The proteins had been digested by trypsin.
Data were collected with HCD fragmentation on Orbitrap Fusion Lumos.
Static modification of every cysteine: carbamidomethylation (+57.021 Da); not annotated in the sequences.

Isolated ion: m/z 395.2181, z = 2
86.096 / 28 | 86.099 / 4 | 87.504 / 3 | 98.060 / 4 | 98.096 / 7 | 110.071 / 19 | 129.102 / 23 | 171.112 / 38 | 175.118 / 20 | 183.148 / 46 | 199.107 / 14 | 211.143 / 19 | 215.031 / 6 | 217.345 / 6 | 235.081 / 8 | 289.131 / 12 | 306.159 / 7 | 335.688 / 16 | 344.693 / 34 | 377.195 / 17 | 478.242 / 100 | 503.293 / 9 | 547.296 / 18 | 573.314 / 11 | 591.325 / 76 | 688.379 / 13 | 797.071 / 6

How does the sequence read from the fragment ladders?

The precursor, m/z 395.2181 with charge state 2+, has neutral mass 788.422 Da.

Reading from the C-terminal end, the y series starts at water plus a proton (19.018):
y1 175.118: +156.100 = R
y2 306.159: +131.041 = M
y3 377.195: +71.036 = A
y4 478.242: +101.047 = T
y5 591.325: +113.083 = L/I
y6 688.379: +97.054 = P
Step from the last y ion to MH+: 101.05 = T

This spectrum was matched to TPLTAMR, which has a computed mass of 788.421 Da. Caveat: nothing in these steps tells L from I.

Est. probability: 0.99
Peak identities: y4 (478.242) | y5 (591.325) | internal-PL-CO (183.148) | a2 (171.112) | y6^2 (344.693) | imm L/I (86.096) | y1 (175.118) | internal-PL (211.143) | y3 (377.195) | y6-H2O^2 (335.688) | b2 (199.107) | y6 (688.379) | y2-NH3 (289.131) | y5-H2O (573.314) | y2 (306.159)